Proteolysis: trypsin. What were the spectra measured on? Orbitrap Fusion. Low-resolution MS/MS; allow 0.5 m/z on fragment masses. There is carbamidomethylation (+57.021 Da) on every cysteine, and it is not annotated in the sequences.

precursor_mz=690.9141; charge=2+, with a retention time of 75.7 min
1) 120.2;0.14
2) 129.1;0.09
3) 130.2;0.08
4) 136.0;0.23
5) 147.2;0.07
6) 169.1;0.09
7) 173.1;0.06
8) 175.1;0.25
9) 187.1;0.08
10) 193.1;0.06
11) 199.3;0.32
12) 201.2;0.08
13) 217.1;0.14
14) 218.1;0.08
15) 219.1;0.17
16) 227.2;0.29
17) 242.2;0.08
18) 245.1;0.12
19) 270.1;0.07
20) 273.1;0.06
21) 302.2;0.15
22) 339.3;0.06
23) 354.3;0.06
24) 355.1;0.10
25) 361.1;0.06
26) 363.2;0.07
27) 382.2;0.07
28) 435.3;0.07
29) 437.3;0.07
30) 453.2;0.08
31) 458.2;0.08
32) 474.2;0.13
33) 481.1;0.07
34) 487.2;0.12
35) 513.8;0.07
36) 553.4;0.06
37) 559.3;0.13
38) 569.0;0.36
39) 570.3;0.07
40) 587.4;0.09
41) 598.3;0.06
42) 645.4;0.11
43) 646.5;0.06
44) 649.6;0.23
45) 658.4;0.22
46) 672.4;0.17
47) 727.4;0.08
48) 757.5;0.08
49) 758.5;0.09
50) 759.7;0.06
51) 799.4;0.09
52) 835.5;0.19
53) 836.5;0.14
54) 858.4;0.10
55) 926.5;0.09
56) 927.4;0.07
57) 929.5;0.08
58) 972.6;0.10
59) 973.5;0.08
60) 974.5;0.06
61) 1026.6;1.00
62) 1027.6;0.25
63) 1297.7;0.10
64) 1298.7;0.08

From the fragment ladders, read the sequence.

Precursor m/z 690.9141 at 2+ works out to 1379.814 Da neutral mass.

y series, C-terminal end first, starting from the mass of water plus a proton (19.018):
y1 175.1: +156.1 = R
y ion 361.1: +186.0 = a gap, perhaps W, or A + D, or E + G, or S + V
y ion 474.2: +113.1 = L/I
y ion 587.4: +113.2 = L/I
y ion 658.4: +71.0 = A
y ion 757.5: +99.1 = V
y ion 858.4: +100.9 = T
y ion 929.5: +71.1 = A
y ion 1026.6: +97.1 = P
Last y ion to MH+: 354.2 = a gap, not read here

b series (read from the N-terminus; start 1.007, a proton):
b2 227.2: +226.2 = a gap, perhaps E + P, or L/I + L/I
b3 355.1: +127.9 = K/Q

The steps fix [gap 226.2](K/Q)PATVALL[gap 186.0]R, where a mass stands for residues that they leave open. Leu and Ile weigh the same, so both are written L.

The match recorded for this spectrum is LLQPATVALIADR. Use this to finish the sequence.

226.2: LL, 226.168 by calculation
186.0: AD, 186.064 by calculation
The peptide's calculated mass is 1379.814 Da.

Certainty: confident, 99%
Fragment ions: y1+ 175.1, y3+ 361.1, y4+ 474.2, y5+ 587.4, y6+ 658.4, y7+ 757.5, y8+ 858.4, y9+ 929.5, y10+ 1026.6, y10++ 513.8, b2+ 227.2, b3+ 355.1, y2-NH3+ 273.1, y5-NH3+ 570.3, y11-H2O++ 569.0, b4-NH3+ 435.3, a2+ 199.3, y10+ M+1 1027.6